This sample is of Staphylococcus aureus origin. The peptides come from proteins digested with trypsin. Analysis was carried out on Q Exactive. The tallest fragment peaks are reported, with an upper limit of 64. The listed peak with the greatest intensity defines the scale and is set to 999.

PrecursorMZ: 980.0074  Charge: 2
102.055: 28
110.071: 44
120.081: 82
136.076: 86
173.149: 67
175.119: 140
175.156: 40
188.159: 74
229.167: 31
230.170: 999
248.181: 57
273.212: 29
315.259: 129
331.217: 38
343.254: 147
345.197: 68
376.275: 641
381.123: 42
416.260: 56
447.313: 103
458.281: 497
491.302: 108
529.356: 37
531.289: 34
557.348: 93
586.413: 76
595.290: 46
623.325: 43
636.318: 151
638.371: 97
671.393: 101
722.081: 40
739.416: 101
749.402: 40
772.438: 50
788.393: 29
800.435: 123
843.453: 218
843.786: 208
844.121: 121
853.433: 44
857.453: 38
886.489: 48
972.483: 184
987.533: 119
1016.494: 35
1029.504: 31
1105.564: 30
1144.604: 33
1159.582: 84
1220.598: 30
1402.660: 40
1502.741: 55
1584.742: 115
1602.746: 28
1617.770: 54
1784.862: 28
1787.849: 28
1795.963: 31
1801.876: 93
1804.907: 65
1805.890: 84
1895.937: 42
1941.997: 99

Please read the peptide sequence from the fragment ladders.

The precursor is at m/z 980.0074, its charge is 2+, and its neutral mass is 1958.000 Da.

y series read C-terminus first; origin at water plus a proton (19.018):
y1 376.275: +357.257 = K(+229.16)
y2 491.302: +115.027 = D
y3 638.371: +147.069 = F
y4 739.416: +101.045 = T
y5 886.489: +147.073 = F
y6 987.533: +101.044 = T
y8 1159.582: +172.049 = perhaps D + G (order unknown)
y10 1402.660: +243.078 = perhaps D + Q, or E + N (order unknown)
Interval from the last y ion to the full peptide (MH+): 556.35 = a stretch of undetermined residues

Reading from the N-terminal end, the b series starts at a proton (1.007):
b1 343.254: +342.247 = L/I with the terminal +229.16
b2 458.281: +115.027 = D
b3 557.348: +99.067 = V
b4 671.393: +114.045 = N
b5 800.435: +129.042 = E
b6 857.453: +57.018 = G
b7 972.483: +115.030 = D
b9 1220.598: +248.115 = perhaps F + T (order unknown)

It matches (+229.16)-LDVNEGDTFTFDK(+229.16), which is 1958.004 Da by calculation. These steps cannot tell L from I.

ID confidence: 0.99
Ions assigned: 102.055 [E immonium]; 120.081 [F immonium]; 230.170 [tag ion]; 315.259 [a1]; 343.254 [b1]; 376.275 [y1]; 458.281 [b2]; 491.302 [y2]; 529.356 [a3]; 557.348 [b3]; 638.371 [y3]; 671.393 [b4]; 739.416 [y4]; 772.438 [a5]; 800.435 [b5]; 857.453 [b6]; 886.489 [y5]; 972.483 [b7]; 987.533 [y6]; 1159.582 [y8]; 1220.598 [b9]; 1402.660 [y10]